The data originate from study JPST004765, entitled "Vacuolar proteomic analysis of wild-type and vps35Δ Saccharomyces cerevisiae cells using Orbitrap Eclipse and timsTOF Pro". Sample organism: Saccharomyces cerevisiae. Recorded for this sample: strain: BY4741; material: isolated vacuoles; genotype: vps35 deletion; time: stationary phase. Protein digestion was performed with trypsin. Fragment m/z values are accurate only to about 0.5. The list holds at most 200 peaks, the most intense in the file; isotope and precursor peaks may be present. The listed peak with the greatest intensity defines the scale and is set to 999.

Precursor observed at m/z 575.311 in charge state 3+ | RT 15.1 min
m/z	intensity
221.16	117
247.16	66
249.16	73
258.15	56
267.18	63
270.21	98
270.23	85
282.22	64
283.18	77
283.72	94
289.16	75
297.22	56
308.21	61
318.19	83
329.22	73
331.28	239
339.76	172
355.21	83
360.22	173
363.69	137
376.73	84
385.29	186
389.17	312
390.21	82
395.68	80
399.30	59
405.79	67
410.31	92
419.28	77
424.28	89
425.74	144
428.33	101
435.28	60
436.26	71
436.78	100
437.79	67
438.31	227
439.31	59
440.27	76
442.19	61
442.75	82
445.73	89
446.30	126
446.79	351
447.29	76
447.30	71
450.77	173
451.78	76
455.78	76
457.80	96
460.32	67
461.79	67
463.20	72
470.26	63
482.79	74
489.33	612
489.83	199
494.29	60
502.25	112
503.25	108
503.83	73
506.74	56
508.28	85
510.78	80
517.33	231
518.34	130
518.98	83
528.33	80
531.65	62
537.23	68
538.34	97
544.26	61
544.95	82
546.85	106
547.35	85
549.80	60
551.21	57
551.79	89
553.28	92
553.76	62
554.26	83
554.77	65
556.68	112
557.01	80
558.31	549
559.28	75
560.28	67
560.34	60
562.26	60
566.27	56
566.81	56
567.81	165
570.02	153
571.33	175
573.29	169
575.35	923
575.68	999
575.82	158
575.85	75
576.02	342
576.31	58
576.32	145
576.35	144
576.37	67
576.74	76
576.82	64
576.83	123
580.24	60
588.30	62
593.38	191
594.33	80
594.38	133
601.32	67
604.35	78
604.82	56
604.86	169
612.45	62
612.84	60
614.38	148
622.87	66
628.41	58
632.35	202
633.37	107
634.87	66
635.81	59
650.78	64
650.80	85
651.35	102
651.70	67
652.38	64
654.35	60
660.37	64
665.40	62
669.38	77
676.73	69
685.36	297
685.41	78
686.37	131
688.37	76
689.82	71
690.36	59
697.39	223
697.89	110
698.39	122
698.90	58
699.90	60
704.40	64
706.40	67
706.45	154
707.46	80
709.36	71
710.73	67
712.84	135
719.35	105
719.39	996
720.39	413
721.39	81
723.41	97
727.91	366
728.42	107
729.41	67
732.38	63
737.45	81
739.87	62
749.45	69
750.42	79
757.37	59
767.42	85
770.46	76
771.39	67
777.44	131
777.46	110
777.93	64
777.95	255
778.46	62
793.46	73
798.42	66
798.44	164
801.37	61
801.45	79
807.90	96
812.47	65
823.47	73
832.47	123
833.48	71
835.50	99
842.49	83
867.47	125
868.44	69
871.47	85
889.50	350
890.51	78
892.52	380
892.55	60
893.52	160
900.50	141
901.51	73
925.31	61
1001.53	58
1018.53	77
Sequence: GLVK(cm)HLEGISDADIAK
Estimated confidence: more likely than not
Labelled peaks: b3 (270.21) | y3 (331.28) | y4-H2O or a4 (428.33) | y4 (446.30) | b8^2+ (446.79) | y5 (517.33) | b10^2+ (546.85) | b5 (593.38) | b5 isotope (594.33) | y6-H2O (614.38) | y6 (632.35) | y6 isotope (633.37) | b13^2+ (697.39) | b6 (706.45) | b6 isotope (707.46) | y7 (719.39) | y7 isotope (720.39) | y13^2+ (727.91) | y14^2+ (777.44) | y8 (832.47) | y8 isotope (833.48) | b7 (835.50) | y9 (889.50) | y9 isotope (890.51) | b8 (892.52) | y10 (1018.53)